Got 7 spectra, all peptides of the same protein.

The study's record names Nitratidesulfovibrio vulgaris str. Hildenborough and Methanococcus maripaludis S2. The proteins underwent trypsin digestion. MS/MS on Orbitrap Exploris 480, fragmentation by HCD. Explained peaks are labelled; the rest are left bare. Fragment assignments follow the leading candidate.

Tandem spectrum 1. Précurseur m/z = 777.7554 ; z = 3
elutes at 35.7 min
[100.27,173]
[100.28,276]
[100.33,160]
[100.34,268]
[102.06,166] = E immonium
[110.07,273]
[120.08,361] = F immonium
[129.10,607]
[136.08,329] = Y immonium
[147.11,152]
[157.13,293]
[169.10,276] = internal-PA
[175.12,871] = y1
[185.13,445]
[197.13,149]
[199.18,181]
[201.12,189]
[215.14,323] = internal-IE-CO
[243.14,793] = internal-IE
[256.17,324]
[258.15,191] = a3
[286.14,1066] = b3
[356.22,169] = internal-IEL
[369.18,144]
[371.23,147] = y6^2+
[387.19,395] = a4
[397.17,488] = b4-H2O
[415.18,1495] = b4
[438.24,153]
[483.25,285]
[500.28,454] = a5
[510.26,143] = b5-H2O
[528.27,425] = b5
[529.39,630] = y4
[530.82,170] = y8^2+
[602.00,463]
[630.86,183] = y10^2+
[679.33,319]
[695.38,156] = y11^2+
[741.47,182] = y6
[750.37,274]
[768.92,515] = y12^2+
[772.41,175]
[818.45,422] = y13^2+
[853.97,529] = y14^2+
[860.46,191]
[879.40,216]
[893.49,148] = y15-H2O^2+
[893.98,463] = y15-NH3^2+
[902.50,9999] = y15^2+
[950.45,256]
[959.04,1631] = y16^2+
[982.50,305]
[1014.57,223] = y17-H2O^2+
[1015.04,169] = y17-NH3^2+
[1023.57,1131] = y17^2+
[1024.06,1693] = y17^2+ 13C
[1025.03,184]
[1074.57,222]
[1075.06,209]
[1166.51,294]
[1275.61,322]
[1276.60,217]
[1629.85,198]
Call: GDIELPAVFEAEYRPDLIKR
Confidence in the match: near certain
Other possibilities: -

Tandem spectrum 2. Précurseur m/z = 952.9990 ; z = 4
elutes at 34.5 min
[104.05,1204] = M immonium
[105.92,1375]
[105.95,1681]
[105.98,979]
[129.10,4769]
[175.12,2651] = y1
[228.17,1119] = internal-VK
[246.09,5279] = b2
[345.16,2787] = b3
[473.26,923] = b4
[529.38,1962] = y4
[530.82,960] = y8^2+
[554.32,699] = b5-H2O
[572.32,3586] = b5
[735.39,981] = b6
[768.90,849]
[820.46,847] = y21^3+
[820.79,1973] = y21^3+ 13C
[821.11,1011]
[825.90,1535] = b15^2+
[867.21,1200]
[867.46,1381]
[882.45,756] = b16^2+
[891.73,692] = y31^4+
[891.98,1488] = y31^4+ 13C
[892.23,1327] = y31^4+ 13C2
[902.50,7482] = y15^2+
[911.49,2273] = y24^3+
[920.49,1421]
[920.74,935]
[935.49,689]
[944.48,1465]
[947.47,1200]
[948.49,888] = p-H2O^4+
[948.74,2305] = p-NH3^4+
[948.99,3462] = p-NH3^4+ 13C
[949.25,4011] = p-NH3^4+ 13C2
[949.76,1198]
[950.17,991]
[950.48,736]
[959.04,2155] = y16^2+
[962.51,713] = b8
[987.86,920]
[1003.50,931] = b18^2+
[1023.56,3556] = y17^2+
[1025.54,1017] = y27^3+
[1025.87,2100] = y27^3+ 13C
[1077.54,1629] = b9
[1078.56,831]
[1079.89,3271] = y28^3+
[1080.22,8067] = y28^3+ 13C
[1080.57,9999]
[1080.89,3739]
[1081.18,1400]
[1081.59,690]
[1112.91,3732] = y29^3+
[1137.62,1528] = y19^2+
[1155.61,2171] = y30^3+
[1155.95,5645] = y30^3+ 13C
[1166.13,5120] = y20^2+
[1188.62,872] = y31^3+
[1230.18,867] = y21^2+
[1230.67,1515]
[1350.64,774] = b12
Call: MNVKVYNLDGSEKGDIELPAVFEAEYRPDLIKR
Confidence in the match: near certain
Other possibilities: -

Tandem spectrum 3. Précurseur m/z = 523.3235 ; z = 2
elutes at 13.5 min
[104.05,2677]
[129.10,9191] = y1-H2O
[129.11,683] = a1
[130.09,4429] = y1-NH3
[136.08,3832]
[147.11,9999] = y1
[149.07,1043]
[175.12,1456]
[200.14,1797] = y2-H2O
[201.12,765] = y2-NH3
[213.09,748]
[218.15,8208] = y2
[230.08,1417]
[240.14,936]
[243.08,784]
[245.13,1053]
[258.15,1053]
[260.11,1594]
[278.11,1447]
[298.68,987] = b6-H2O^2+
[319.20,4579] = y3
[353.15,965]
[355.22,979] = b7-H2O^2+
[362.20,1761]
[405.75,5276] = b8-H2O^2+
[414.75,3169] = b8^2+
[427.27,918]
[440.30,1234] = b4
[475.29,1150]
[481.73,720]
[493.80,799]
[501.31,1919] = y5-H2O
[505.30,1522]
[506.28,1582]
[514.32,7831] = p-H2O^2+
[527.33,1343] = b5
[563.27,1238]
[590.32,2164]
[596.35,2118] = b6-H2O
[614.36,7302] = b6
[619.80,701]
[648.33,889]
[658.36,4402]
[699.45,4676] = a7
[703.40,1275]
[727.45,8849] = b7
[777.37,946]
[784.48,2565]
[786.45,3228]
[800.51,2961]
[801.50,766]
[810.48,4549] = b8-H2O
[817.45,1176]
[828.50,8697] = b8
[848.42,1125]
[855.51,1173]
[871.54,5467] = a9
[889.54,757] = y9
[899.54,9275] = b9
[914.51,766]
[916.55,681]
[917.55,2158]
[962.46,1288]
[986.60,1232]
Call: RAVISSLTAK
Confidence in the match: near certain
Other possibilities: -
Likely also present: DNNLDISQK/2 at m/z 523.76, with b2 230.08, y3 362.20, y4 475.29, y5 590.32, y6 703.40, y7 817.45

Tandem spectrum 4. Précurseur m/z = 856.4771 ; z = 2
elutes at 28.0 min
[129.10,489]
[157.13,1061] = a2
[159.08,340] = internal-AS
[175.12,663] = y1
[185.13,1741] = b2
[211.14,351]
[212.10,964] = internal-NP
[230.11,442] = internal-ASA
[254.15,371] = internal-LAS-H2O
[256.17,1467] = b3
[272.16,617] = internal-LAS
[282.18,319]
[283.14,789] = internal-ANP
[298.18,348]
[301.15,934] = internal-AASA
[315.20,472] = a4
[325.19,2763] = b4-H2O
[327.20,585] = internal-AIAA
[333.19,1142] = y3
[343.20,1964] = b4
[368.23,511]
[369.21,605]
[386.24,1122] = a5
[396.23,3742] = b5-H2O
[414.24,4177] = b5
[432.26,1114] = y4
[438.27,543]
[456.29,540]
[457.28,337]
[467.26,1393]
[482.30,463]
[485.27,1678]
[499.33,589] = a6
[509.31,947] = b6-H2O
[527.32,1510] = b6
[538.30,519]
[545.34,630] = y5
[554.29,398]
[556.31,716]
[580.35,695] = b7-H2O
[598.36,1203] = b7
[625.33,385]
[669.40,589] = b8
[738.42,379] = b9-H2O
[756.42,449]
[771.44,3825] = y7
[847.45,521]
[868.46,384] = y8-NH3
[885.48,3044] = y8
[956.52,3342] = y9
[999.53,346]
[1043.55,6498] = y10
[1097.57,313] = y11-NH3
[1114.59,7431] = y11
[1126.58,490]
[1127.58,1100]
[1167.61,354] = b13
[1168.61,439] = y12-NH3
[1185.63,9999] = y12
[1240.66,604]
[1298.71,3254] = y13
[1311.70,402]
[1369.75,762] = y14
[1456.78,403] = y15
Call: ALASAIAASANPEIVSAR
Confidence in the match: near certain
Other possibilities: -

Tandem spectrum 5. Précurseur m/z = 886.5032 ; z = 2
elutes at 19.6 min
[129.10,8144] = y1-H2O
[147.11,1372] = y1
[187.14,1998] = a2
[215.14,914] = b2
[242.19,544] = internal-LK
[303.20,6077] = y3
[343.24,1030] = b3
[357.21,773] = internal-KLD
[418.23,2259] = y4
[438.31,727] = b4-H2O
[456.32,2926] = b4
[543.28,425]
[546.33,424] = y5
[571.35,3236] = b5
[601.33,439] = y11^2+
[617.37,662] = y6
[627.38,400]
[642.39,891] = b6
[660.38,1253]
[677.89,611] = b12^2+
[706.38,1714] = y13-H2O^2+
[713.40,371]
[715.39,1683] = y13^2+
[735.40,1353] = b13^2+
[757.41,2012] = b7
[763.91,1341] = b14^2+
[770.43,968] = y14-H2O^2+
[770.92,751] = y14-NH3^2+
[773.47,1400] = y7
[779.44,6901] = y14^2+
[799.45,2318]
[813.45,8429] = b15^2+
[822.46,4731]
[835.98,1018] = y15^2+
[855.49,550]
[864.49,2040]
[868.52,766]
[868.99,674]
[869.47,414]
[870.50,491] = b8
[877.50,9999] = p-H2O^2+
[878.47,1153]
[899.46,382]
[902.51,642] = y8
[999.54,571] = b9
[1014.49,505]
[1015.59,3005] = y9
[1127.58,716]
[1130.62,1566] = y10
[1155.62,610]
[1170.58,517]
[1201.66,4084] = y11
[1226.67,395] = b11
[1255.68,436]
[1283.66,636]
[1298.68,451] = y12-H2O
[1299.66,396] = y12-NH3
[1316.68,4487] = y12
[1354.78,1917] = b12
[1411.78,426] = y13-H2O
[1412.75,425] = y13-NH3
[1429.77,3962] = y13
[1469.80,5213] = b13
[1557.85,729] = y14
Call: TLKLDADLERAKDGVK
Confidence in the match: near certain
Other possibilities: -

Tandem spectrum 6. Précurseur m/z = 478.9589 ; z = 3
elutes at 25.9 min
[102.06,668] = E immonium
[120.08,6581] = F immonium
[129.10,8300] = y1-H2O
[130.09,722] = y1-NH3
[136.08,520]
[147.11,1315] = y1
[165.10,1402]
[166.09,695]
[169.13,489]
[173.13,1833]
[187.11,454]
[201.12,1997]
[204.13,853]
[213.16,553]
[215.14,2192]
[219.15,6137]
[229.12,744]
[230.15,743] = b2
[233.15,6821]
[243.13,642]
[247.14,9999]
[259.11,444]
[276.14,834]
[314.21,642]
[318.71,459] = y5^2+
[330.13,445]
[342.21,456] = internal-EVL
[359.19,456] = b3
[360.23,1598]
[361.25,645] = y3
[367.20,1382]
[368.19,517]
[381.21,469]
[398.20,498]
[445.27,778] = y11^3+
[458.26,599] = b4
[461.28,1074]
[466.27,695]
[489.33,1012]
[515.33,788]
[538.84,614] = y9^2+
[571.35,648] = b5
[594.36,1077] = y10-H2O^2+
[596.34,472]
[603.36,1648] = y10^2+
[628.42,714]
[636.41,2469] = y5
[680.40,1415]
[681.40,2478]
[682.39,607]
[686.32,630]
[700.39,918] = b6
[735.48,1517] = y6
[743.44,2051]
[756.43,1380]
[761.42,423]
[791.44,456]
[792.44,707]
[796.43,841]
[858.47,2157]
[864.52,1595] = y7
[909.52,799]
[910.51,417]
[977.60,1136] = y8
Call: TKEVLEVFKTLK
Confidence in the match: near certain
Other possibilities: -

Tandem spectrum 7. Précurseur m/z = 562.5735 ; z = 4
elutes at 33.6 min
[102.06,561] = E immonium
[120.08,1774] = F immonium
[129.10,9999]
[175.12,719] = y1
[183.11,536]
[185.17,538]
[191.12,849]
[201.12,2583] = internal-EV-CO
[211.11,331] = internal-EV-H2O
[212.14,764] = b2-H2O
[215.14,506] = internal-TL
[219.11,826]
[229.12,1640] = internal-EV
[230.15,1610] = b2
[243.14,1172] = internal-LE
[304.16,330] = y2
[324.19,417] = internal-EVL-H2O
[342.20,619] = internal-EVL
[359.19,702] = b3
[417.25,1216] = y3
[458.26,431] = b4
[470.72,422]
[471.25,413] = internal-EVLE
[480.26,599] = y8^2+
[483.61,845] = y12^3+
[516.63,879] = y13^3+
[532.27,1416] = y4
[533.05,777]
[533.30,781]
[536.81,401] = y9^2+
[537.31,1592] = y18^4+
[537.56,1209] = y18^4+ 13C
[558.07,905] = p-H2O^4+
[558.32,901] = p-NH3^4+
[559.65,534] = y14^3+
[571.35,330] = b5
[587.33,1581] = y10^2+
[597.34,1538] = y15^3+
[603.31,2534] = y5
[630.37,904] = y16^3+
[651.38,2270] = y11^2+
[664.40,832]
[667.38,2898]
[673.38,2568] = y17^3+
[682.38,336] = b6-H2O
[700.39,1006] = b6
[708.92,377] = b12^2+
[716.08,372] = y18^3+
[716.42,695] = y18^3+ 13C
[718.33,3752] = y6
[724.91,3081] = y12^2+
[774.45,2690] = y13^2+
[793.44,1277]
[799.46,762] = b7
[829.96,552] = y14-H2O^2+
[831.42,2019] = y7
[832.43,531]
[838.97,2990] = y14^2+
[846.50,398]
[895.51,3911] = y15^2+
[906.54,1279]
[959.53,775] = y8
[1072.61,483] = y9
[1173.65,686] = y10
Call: TKEVLEVFKTLKLDADLER
Confidence in the match: near certain
Other possibilities: -

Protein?
Large ribosomal subunit protein uL4 (rpl4, P60846, Methanococcus maripaludis).

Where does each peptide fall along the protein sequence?
MNVKVYNLDGSEKGDIELPAVFEAEYRPDLIKR (1-33), GDIELPAVFEAEYRPDLIKR (14-33), RAVISSLTAK (33-42), ALASAIAASANPEIVSAR (111-128), TKEVLEVFKTLK (152-163), TKEVLEVFKTLKLDADLER (152-170), TLKLDADLERAKDGVK (161-176).

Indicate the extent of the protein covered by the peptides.
Coverage by residue: 85 of 252 (34%).